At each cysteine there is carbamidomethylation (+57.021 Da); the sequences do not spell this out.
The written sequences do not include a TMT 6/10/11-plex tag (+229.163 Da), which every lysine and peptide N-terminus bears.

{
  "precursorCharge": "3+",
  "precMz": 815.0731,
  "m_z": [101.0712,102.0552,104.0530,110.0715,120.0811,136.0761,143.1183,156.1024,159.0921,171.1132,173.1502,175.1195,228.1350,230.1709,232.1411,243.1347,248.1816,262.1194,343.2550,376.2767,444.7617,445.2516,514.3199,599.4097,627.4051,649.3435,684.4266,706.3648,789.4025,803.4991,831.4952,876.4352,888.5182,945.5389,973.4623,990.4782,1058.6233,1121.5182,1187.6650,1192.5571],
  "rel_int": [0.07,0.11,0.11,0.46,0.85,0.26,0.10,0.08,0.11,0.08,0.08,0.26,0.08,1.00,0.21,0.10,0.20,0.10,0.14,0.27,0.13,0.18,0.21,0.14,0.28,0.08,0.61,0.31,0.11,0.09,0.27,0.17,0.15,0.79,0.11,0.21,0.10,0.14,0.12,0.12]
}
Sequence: IGGGIGFGGLEAM[+15.9949]NSMGGFGGVGR - 0.70; or IGGGIGFGGLEAMNSM[+15.9949]GGFGGVGR - 0.30
Precursor neutral mass: 2442.197 Da
Matched peaks under the best match:
ion	m/z
imm. E	102.0552
imm. M	104.0530
imm. F	120.0811
int. GI-CO	143.1183
int. GI	171.1132
y1	175.1195
int. GGI	228.1350
tag ion	230.1709
y2	232.1411
int. LE	243.1347
int. GFG	262.1194
b1	343.2550
y5	445.2516
b4	514.3199
a5	599.4097
b5	627.4051
y7	649.3435
b6	684.4266
y8	706.3648
a7	803.4991
b7	831.4952
b8	888.5182
b9	945.5389
b10	1058.6233
y12-CH4SO	1121.5182
b11	1187.6650
y13-CH4SO	1192.5571

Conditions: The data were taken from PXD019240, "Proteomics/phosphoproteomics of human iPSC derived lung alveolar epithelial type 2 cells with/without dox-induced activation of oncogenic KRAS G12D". The biological material was derived from Homo sapiens. The protease here was trypsin. Measurements were performed with Q Exactive HF-X as the instrument. Peaks come from MaxQuant's processed lists, in which most multiply charged fragments are given as 1+.